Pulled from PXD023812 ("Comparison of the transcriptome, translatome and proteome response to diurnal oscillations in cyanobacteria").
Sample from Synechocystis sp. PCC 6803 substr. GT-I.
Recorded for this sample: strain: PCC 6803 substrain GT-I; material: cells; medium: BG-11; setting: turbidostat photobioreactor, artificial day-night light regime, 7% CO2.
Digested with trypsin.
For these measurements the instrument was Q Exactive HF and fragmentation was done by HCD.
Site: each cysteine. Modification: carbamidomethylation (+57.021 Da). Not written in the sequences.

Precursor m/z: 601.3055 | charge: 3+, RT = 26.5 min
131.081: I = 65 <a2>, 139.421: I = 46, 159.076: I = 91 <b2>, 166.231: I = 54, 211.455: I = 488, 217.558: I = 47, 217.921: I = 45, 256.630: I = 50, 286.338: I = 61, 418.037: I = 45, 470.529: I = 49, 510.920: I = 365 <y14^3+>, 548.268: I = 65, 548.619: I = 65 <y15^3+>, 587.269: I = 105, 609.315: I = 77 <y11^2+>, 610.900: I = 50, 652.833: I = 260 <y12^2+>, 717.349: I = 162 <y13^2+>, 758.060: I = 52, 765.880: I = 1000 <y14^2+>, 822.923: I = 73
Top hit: SALPESESARTEQALGR
Conf.: 90%
Formula: C73H124N24O29
Calculated mass: 1800.8966 Da
Matched intensity: 63%
Cleavages seen: 5 of 16
Taxon: Synechocystis sp.
Precursor neutral mass: 1800.895 Da